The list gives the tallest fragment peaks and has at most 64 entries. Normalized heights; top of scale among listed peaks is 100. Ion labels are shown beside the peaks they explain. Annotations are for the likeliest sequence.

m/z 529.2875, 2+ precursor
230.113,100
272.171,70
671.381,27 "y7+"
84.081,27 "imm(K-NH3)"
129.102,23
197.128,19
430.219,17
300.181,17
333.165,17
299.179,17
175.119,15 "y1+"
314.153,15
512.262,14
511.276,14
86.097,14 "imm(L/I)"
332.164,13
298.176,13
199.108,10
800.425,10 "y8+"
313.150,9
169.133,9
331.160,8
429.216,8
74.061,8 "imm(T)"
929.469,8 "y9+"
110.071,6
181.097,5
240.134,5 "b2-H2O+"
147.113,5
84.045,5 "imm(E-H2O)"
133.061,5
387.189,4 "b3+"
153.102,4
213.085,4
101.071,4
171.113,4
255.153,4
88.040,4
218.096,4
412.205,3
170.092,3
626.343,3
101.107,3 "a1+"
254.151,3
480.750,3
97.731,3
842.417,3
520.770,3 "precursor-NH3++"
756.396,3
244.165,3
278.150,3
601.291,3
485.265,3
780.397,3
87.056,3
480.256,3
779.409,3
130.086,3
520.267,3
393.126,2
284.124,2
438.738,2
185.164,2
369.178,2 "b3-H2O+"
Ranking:
* KEEPGGLATR	90%
Calculated mass: 1056.5564 Da
Bond coverage: 4 of 9
Protein match: RasGAP-activating-like protein 1 (Rasal1, Q9Z268)
Position in protein: 576-585
Order taken from the database: P4-T9

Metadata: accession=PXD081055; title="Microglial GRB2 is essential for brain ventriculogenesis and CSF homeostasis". The sample was obtained from Mus musculus. Sample details: material: whole brain; genotype: microglia-specific Grb2 knockout (Cx3cr1-Cre Grb2 fl/fl); health: hydrocephalus. Protease used: trypsin. Run on Q Exactive Plus, fragmented with HCD.